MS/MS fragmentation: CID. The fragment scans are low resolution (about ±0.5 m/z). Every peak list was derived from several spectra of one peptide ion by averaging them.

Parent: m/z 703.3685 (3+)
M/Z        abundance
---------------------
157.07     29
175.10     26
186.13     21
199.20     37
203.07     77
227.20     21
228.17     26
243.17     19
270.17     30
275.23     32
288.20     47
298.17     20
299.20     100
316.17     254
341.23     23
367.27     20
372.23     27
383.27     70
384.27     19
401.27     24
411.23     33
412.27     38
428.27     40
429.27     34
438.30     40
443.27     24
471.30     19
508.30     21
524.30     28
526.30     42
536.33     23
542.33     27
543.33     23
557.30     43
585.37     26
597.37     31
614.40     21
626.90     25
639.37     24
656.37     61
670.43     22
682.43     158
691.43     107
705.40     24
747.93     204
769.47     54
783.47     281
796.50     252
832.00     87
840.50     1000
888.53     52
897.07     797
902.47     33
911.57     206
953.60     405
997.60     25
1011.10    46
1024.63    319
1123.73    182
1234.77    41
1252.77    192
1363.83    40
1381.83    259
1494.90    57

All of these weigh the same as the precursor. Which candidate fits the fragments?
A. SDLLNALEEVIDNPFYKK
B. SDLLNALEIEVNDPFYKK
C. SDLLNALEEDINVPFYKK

The answer is A, SDLLNALEEVIDNPFYKK. Ion matches (b and y): 25 for A, 22 for B and 22 for C.

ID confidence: almost certain
What each peak is: y2 (275.23); y3 (438.30); y4 (585.37); y5 (682.43); y6 (796.50); y7 (911.57); y8 (1024.63); y9 (1123.73); y10 (1252.77); y10²⁺ (626.90); y11 (1381.83); y11²⁺ (691.43); y12 (1494.90); y12²⁺ (747.93); y13²⁺ (783.47); y14²⁺ (840.50); y15²⁺ (897.07); y16²⁺ (953.60); y17²⁺ (1011.10); b2 (203.07); b3 (316.17); b6 (614.40); y10-H2O (1234.77); b4-H2O (411.23); b5-NH3 (526.30); b6-NH3 (597.37); a2 (175.10); a3 (288.20)